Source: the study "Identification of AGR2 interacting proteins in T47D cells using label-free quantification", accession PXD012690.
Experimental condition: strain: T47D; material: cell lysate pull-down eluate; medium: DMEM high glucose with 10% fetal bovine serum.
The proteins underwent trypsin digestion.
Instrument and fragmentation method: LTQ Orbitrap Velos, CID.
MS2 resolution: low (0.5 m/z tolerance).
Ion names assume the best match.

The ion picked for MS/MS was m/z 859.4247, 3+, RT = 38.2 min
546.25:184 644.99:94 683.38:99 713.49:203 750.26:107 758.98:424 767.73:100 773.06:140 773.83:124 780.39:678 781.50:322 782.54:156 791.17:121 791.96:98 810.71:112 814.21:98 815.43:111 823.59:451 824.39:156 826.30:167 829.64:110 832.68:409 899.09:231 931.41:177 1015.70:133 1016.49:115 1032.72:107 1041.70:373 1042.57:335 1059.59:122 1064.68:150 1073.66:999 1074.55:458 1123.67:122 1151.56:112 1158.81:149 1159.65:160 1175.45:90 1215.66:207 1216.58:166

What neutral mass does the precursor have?
A neutral mass of 2575.252 Da follows from (m/z − 1.00728) × 3.

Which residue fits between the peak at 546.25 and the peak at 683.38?
A residue mass of 137.06, that of histidine (H), matches the observed gap of 137.13.

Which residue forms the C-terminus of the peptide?
Lysine, K.

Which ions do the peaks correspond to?
ion	m/z
y_5+	546.25
y_6+	683.38
y_7+	780.39
y_8+	931.41
y_10+	1175.45
y_12++	713.49
y_18++	1073.66
b_10+	1151.56
b_14++	823.59
b_15++	899.09
b_18++	1059.59
b_21++	1215.66
y_11++ or b_11++	644.99
b_13++ or y_19+++	758.98
y_13-H2O++ or b_20+++	773.06
b_19++ or a_10+	1123.67
y_7+ iso1	781.50

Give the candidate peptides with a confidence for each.
TSNKPLM[Oxidation]IIHHLDEC[Trioxidation]PHSQALK (confidence 90%)